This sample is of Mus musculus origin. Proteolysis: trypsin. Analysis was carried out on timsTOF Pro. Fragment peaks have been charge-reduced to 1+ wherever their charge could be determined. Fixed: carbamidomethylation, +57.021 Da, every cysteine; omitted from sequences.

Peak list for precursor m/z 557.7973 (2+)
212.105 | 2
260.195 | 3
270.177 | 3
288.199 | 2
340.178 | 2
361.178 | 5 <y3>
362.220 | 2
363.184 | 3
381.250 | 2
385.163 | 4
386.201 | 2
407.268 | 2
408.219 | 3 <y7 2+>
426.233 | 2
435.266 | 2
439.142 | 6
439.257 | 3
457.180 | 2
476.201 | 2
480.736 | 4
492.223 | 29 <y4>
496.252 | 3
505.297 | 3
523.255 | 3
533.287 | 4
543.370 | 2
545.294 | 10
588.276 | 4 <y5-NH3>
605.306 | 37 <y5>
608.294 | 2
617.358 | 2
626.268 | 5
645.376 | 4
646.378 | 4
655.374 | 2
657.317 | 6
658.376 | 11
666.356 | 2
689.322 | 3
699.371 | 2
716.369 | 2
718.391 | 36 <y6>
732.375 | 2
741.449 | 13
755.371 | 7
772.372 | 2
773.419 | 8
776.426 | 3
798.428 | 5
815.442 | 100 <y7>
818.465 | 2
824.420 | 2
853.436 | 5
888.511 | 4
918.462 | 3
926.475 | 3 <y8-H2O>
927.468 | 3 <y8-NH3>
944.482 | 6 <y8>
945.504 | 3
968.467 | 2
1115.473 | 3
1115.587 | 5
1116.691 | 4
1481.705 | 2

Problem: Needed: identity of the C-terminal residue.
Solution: R, that is, arginine.

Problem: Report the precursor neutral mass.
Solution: Taking the proton mass 1.00728 off the m/z and then multiplying by 2 gives 1113.580 Da.

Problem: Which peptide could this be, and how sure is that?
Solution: GIEPLIMEGR (confidence 99%)

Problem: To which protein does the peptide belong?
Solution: Zonadhesin (Zan, O88799), residues 4901 to 4910; the same sequence is also encoded elsewhere (other genes: 1).

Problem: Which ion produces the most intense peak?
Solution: m/z 815.442: y7, the last 7 residues (PLIMEGR), charge 1+.

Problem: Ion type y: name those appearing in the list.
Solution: y3, y4, y5, y6, y7 and y8.